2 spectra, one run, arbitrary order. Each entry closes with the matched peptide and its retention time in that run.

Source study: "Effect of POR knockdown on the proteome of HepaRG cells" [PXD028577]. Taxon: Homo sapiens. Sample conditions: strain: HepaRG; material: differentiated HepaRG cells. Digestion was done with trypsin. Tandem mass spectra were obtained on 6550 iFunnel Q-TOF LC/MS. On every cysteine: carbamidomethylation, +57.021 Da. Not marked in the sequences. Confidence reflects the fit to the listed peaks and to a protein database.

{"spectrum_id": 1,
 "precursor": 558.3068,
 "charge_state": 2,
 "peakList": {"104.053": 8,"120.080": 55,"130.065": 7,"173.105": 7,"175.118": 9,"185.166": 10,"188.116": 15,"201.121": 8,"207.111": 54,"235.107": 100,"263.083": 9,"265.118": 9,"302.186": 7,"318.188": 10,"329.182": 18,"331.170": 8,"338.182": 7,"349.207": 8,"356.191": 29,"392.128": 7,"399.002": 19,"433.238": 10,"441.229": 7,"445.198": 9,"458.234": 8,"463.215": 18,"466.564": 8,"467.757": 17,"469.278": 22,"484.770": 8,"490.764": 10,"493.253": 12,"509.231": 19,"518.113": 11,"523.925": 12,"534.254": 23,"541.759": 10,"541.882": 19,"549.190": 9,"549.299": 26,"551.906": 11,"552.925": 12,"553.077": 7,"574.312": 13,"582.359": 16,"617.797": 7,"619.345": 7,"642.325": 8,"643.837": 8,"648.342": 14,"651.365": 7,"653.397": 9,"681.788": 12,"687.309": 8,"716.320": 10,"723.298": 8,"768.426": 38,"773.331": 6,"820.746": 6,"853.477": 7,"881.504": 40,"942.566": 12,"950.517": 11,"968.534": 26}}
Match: FSLDALITHV (prob. 99%)
What each peak is:
ion	m/z
b2	235.107
Imm-F	120.080
a2	207.111
y8	881.504
y7	768.426
y3	356.191
precursor-H2O^2	549.299
y9	968.534
b5	534.254
y4	469.278
b4	463.215
y5	582.359
y9-H2O	950.517
b9-H2O^2	490.764
y6	653.397
int SL	201.121
y9^2	484.770
y3-H2O	338.182
tR = 42.1 min

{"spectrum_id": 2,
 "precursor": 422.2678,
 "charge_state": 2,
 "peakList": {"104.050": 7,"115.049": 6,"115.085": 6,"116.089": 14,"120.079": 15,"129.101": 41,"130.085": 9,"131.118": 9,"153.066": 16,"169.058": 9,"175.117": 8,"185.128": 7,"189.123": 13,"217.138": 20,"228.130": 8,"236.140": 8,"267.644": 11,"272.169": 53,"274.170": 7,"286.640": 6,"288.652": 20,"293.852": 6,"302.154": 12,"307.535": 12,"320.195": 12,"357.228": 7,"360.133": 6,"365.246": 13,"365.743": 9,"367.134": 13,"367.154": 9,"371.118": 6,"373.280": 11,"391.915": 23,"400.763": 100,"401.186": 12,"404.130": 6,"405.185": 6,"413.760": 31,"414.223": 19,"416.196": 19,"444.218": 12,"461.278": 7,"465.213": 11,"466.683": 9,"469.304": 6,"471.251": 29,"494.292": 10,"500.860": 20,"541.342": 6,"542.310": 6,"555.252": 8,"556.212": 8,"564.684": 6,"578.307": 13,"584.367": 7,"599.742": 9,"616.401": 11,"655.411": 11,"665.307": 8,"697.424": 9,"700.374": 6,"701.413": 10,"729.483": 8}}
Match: (carb)-ALKDLLK (prob. 85%)
What each peak is:
ion	m/z
y1-H2O	129.101
precursor-NH3^2	413.760
b4	471.251
y6^2	365.246
y5	616.401
y3	373.280
b6	697.424
y1-NH3	130.085
y6	729.483
y4-NH3^2	236.140
b2	228.130
b1	115.049
tR = 31.2 min